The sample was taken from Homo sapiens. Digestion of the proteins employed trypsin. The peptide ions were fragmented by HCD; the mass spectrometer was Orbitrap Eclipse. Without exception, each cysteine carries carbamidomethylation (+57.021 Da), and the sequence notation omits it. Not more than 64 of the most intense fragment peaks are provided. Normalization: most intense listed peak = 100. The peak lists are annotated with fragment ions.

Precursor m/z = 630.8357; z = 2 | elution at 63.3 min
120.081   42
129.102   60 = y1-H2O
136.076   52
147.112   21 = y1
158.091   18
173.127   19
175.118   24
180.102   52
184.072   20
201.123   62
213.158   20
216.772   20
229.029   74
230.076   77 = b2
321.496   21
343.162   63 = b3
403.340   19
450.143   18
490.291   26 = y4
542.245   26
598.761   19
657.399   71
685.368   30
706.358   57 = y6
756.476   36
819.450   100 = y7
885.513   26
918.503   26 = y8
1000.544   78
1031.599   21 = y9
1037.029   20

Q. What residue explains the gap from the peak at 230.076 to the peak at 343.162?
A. The separation is 113.086, consistent with leucine or isoleucine (L/I) at residue mass 113.084.

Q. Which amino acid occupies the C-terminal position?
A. Lysine, i.e. K.

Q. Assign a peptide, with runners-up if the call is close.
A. NDLVISETELK
Probability correct: 99%

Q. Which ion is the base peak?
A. Identity of m/z 819.450: y7 - the last 7 residues (ISETELK), charge 1+.